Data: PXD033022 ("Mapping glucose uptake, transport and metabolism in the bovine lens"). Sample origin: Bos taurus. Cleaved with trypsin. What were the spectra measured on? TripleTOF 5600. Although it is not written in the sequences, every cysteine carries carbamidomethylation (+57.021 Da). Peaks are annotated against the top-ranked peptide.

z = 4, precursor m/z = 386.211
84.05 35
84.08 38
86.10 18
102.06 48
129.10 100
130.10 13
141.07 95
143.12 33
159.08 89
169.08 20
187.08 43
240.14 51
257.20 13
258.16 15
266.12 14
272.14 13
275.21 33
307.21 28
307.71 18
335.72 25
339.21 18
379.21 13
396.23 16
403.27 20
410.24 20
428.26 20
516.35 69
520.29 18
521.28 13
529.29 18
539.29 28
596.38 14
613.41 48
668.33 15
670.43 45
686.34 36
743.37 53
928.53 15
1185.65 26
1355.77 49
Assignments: 275.21 (y2), 403.27 (y3), 516.35 (y4), 613.41 (y5), 307.21 (y5^2), 670.43 (y6), 335.72 (y6^2), 928.53 (y8), 529.29 (y9^2), 1185.65 (y10), 1355.77 (y12), 187.08 (b2), 743.37 (b7), 129.10 (y1-H2O), 257.20 (y2-H2O), 596.38 (y5-NH3), 159.08 (a2), 339.21 (int(PLQ)), 396.23 (int(GPLQ)), 428.26 (int(EGLK)), 84.05 (E-H2O immonium), 86.10 (L/I immonium), 102.06 (E immonium)
Sequence: GEGLKEEEGPLQKK
Est. probability: 99%
Modified residues: none
Formula: C66H112N18O24
Calculated mass: 1540.8097 Da
Cleavages seen: 10 of 13
Source protein: Filensin (BFSP1, Q06002)
Taxon: Bos taurus